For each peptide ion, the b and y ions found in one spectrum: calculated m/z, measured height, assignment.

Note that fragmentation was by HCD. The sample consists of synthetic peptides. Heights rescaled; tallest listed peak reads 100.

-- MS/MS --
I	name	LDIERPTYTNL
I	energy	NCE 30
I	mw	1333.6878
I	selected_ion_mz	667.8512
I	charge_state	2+
| Mass | INTENSITY | assignment |
| ---: | ---: | ---: |
| 132.102 | 19 | y1 |
| 229.118 | 100 | b2 |
| 246.145 | 49 | y2 |
| 342.202 | 11 | b3 |
| 347.193 | 13 | y3 |
| 413.227 | 4 | b7(2+) |
| 471.245 | 6 | b4 |
| 494.759 | 10 | b8(2+) |
| 510.256 | 3 | y4 |
| 545.282 | 12 | b9(2+) |
| 602.304 | 9 | b10(2+) |
| 627.346 | 43 | b5 |
| 708.356 | 9 | y6 |
| 724.399 | 2 | b6 |
| 825.446 | 27 | b7 |
| 864.457 | 14 | y7 |
| 988.510 | 49 | b8 |
| 993.500 | 30 | y8 |
| 1089.557 | 62 | b9 |
| 1106.584 | 29 | y9 |
| 1203.600 | 29 | b10 |
| 1221.611 | 21 | y10 |

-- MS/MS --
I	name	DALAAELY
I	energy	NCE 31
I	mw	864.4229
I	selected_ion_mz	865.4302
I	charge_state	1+
| Mass | INTENSITY | assignment |
| ---: | ---: | ---: |
| 182.081 | 18 | y1 |
| 187.071 | 24 | b2 |
| 295.165 | 21 | y2 |
| 300.155 | 100 | b3 |
| 371.193 | 83 | b4 |
| 442.230 | 51 | b5 |
| 495.245 | 1 | y4 |
| 571.272 | 43 | b6 |
| 684.356 | 4 | b7 |

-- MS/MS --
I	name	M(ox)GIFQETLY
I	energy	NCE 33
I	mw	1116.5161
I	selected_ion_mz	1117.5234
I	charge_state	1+
| Mass | INTENSITY | assignment |
| ---: | ---: | ---: |
| 182.081 | 2 | y1 |
| 205.064 | 24 | b2 |
| 295.165 | 3 | y2 |
| 318.148 | 100 | b3 |
| 396.213 | 2 | y3 |
| 465.217 | 17 | b4 |
| 525.255 | 2 | y4 |
| 593.275 | 13 | b5 |
| 653.314 | 2 | y5 |
| 722.318 | 11 | b6 |
| 823.365 | 7 | b7 |
| 936.450 | 2 | b8 |

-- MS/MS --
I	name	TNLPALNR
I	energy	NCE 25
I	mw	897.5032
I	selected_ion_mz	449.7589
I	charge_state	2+
| Mass | INTENSITY | assignment |
| ---: | ---: | ---: |
| 175.119 | 1 | y1 |
| 216.098 | 66 | b2 |
| 285.672 | 12 | y5(2+) |
| 289.162 | 1 | y2 |
| 329.182 | 13 | b3 |
| 342.214 | 6 | y6(2+) |
| 402.246 | 2 | y3 |
| 473.283 | 9 | y4 |
| 570.336 | 100 | y5 |
| 683.420 | 17 | y6 |

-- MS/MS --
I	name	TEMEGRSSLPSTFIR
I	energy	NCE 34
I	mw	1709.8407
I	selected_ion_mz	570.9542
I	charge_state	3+
| Mass | INTENSITY | assignment |
| ---: | ---: | ---: |
| 175.119 | 15 | y1 |
| 231.098 | 28 | b2 |
| 288.203 | 2 | y2 |
| 360.706 | 15 | y6(2+) |
| 362.138 | 1 | b3 |
| 435.271 | 5 | y3 |
| 536.319 | 11 | y4 |
| 610.841 | 23 | y11(2+) |
| 623.351 | 24 | y5 |
| 675.362 | 24 | y12(2+) |
| 720.404 | 53 | y6 |
| 740.882 | 100 | y13(2+) |
| 805.404 | 14 | y14(2+) |
| 833.488 | 2 | y7 |
| 878.367 | 12 | b8 |
| 920.520 | 3 | y8 |
| 991.451 | 8 | b9 |
| 1007.552 | 4 | y9 |

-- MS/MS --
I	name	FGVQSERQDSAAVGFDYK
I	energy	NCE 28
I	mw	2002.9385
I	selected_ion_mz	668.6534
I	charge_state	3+
| Mass | INTENSITY | assignment |
| ---: | ---: | ---: |
| 147.113 | 10 | y1 |
| 205.097 | 40 | b2 |
| 304.166 | 14 | b3 |
| 310.176 | 48 | y2 |
| 364.684 | 2 | y6(2+) |
| 402.704 | 2 | b7(2+) |
| 425.203 | 6 | y3 |
| 432.224 | 6 | b4 |
| 524.246 | 8 | b9(2+) |
| 567.762 | 8 | b10(2+) |
| 572.271 | 6 | y4 |
| 603.281 | 16 | b11(2+) |
| 629.293 | 60 | y5 |
| 638.799 | 13 | b12(2+) |
| 678.831 | 11 | y12(2+) |
| 728.361 | 34 | y6 |
| 743.352 | 15 | y13(2+) |
| 786.868 | 100 | y14(2+) |
| 799.398 | 34 | y7 |
| 850.897 | 98 | y15(2+) |
| 870.436 | 14 | y8 |
| 900.432 | 38 | y16(2+) |
| 928.942 | 74 | y17(2+) |
| 929.424 | 70 | b17(2+) |
| 957.468 | 14 | y9 |
| 1047.485 | 3 | b9 |
| 1072.495 | 7 | y10 |
| 1205.555 | 6 | b11 |
| 1276.592 | 8 | b12 |

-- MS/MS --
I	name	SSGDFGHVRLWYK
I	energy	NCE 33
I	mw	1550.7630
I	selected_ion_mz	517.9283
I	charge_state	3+
| Mass | INTENSITY | assignment |
| ---: | ---: | ---: |
| 147.113 | 19 | y1 |
| 175.071 | 27 | b2 |
| 310.176 | 24 | y2 |
| 347.120 | 3 | b4 |
| 432.758 | 2 | y6(2+) |
| 496.255 | 7 | y3 |
| 501.288 | 15 | y7(2+) |
| 529.798 | 30 | y8(2+) |
| 603.333 | 69 | y9(2+) |
| 609.340 | 4 | y4 |
| 660.846 | 22 | y10(2+) |
| 689.357 | 100 | y11(2+) |
| 732.873 | 38 | y12(2+) |
| 765.441 | 12 | y5 |
| 864.509 | 14 | y6 |
| 1001.568 | 6 | y7 |
| 1058.589 | 10 | y8 |

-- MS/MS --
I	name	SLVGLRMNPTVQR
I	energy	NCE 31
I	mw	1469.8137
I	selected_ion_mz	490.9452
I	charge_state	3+
| Mass | INTENSITY | assignment |
| ---: | ---: | ---: |
| 175.119 | 5 | y1 |
| 201.123 | 19 | b2 |
| 300.677 | 2 | y5(2+) |
| 303.178 | 2 | y2 |
| 402.246 | 2 | y3 |
| 501.269 | 1 | y8(2+) |
| 503.294 | 2 | y4 |
| 557.811 | 4 | y9(2+) |
| 586.322 | 55 | y10(2+) |
| 600.346 | 4 | y5 |
| 635.856 | 100 | y11(2+) |
| 692.398 | 1 | y12(2+) |
| 714.389 | 1 | y6 |
| 845.430 | 2 | y7 |

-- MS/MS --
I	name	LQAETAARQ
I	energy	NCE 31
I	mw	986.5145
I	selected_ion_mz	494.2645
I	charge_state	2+
| Mass | INTENSITY | assignment |
| ---: | ---: | ---: |
| 147.076 | 4 | y1 |
| 242.150 | 41 | b2 |
| 313.187 | 8 | b3 |
| 374.215 | 10 | y3 |
| 437.723 | 3 | y8(2+) |
| 445.252 | 9 | y4 |
| 546.299 | 21 | y5 |
| 675.342 | 23 | y6 |
| 746.379 | 100 | y7 |
| 874.438 | 4 | y8 |

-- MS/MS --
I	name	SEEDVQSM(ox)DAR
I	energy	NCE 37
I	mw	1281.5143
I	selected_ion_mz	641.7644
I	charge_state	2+
| Mass | INTENSITY | assignment |
| ---: | ---: | ---: |
| 175.119 | 12 | y1 |
| 217.082 | 100 | b2 |
| 246.156 | 75 | y2 |
| 346.124 | 15 | b3 |
| 361.183 | 11 | y3 |
| 461.151 | 28 | b4 |
| 508.218 | 8 | y4 |
| 560.220 | 3 | b5 |
| 595.250 | 47 | y5 |
| 688.278 | 2 | b6 |
| 723.309 | 43 | y6 |
| 822.377 | 17 | y7 |
| 937.404 | 17 | y8 |
| 1066.447 | 14 | y9 |